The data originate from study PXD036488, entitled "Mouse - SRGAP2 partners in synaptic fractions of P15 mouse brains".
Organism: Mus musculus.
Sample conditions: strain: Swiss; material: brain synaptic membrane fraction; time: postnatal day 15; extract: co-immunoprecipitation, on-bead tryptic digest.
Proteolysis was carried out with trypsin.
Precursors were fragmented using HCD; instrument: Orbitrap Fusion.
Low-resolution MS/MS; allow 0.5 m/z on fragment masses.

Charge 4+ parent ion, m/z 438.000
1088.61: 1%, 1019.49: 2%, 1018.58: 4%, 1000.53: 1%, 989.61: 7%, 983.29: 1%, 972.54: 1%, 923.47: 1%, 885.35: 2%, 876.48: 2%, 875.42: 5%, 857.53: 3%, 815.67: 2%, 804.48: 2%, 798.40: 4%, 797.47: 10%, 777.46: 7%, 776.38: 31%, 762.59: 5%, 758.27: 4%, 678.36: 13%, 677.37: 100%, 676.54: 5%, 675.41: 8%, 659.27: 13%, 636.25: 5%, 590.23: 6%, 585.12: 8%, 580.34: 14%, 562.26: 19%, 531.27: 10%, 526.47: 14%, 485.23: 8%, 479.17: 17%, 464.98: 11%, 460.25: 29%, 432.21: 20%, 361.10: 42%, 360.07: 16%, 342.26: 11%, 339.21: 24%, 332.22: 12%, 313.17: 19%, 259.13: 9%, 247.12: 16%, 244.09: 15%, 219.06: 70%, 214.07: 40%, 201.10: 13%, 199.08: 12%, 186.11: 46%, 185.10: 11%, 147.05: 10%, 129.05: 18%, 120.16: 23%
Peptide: (-17.03)-QSVVALHSAALVASRTR
Estimated confidence: 0.45
Competing matches: nothing close
Ion assignments:
199.08	b2
259.13	y2-NH3
360.07	b7++
432.21	y3
531.27	b11++
580.34	b12++
585.12	y11++
590.23	y5
659.27	b14++
677.37	y13++
776.38	y15++